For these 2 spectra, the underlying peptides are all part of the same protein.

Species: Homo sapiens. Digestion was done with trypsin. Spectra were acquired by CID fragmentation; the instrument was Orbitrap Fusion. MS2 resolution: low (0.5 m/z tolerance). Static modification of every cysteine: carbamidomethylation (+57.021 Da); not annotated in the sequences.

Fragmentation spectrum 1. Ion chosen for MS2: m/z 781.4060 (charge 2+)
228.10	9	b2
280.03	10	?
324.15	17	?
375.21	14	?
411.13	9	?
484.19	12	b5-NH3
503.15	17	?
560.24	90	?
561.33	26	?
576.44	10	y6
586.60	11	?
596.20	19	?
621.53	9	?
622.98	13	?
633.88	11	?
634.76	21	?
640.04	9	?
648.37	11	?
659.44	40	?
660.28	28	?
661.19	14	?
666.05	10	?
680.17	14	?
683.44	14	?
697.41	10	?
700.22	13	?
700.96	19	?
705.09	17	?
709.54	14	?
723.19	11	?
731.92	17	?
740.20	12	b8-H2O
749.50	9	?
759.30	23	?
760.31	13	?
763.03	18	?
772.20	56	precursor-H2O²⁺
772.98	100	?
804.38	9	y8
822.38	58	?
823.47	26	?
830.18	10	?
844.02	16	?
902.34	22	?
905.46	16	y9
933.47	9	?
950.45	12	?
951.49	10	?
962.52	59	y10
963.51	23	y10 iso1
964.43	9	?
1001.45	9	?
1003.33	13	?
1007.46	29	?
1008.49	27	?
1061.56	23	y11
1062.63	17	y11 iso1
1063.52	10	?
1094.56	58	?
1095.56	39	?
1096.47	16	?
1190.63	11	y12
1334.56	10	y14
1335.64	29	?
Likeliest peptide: QVGSEVGTVEGSTALK
Certainty: 0.99

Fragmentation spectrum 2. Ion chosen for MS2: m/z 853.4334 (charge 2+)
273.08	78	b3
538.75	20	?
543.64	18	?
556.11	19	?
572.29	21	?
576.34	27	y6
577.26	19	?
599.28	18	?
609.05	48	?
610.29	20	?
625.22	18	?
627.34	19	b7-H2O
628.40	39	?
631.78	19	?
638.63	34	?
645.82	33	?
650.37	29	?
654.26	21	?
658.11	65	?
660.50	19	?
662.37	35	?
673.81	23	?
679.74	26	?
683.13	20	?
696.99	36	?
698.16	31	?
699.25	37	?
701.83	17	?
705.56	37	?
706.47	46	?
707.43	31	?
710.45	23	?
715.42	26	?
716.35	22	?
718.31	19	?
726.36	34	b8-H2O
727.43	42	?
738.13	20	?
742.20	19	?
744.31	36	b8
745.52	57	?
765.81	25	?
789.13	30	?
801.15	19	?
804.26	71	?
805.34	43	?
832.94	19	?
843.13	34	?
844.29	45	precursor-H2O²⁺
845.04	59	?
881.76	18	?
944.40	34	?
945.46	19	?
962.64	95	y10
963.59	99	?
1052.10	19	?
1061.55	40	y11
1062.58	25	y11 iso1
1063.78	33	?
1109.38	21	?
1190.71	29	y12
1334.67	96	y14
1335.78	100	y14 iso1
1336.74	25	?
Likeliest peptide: GSQVGSEVGTVEGSTALK
Certainty: 0.99

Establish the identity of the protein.
Transcription termination factor 1 (TTF1, Q15361).

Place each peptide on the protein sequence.
GSQVGSEVGTVEGSTALK (360-377), QVGSEVGTVEGSTALK (362-377).

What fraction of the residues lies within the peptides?
The coverage comes to 18 of 905 residues, or 2%.